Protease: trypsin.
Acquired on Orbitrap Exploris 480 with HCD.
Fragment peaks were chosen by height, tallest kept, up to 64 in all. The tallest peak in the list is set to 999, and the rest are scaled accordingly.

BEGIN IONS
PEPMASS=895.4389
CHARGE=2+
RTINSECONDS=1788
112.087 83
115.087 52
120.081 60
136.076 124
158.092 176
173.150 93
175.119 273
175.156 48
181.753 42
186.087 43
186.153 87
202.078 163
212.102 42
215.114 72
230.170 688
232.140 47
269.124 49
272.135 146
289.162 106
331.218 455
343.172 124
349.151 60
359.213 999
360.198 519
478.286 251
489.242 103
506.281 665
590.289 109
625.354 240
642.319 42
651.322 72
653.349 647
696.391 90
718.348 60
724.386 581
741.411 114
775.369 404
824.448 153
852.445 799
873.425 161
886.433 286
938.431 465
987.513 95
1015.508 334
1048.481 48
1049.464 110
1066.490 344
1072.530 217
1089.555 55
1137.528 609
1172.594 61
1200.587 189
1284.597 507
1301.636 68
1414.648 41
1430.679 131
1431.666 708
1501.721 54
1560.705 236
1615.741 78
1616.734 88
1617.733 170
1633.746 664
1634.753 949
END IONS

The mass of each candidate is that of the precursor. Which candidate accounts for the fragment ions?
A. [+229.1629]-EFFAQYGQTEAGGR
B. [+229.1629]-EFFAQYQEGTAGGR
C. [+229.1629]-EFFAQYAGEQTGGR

A

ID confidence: 99%
Fragment ions: 359.213 b_1, 852.445 b_5, 1431.666 y_13, 230.170 tag ion, 506.281 b_2, 653.349 b_3, 1137.528 y_11, 724.386 b_4, 360.198 y_4, 1284.597 y_12, 938.431 y_9, 331.218 a_1, 775.369 y_8, 1066.490 y_10, 1015.508 b_6, 886.433 p-H2O^2, 175.119 y_1, 478.286 a_2, 625.354 a_3, 1072.530 b_7, 1200.587 b_8, 158.092 y_1-NH3, 824.448 a_5, 272.135 y_3-NH3, 1430.679 b_10, 136.076 Imm-Y, 343.172 y_4-NH3, 1049.464 y_10-NH3, 590.289 y_6, 289.162 y_3, 489.242 y_5, 987.513 a_6, 696.391 a_4, 112.087 Imm-R-NH3, 215.114 y_2-NH3, 1301.636 b_9, 1172.594 a_8, 718.348 y_7, 120.081 Imm-F, 349.151 int QYG, 1501.721 b_11, 1048.481 y_10-H2O, 232.140 y_2, 186.087 int GQ, 1414.648 y_13-NH3